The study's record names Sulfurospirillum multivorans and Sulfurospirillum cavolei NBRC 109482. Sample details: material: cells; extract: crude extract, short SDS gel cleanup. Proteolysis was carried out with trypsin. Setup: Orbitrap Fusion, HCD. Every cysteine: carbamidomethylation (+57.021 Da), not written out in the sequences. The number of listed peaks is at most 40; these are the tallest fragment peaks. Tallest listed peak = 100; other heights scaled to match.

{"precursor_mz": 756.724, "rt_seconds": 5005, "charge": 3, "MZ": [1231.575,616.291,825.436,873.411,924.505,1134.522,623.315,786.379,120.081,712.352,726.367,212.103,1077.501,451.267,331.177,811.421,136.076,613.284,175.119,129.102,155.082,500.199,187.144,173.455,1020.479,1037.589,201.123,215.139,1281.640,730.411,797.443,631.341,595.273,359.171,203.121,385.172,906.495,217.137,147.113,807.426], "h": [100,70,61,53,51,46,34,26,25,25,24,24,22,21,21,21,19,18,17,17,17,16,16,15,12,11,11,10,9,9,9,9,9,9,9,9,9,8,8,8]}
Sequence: LPEGTDLVVLPGGFSYGDYLR
ID confidence: 99%
Close rivals: n/a
Modifications: none
Molecular formula: C105H158N24O32
Monoisotopic mass: 2267.1474 Da
Explained intensity: 79%
Bonds covered: 13 of 20
Stretches of unproven order: L1-D6, G17-D18, Y19-L20
Peak annotations: imm. F 120.081 | imm. Y 136.076 | internal PG 155.082 | y1 175.119 | internal PGG 212.103 | internal PGGF 359.171 | internal PEGT 385.172 | y3 451.267 | internal PEGTD 500.199 | b6-H2O 595.273 | b6 613.284 | y11^2 616.291 | y5 623.315 | b7 726.367 | y6 786.379 | a8 797.443 | b8-H2O 807.426 | b8 825.436 | y7 873.411 | b9-H2O 906.495 | b9 924.505 | y8 1020.479 | b10 1037.589 | y9 1077.501 | y10 1134.522 | y11 1231.575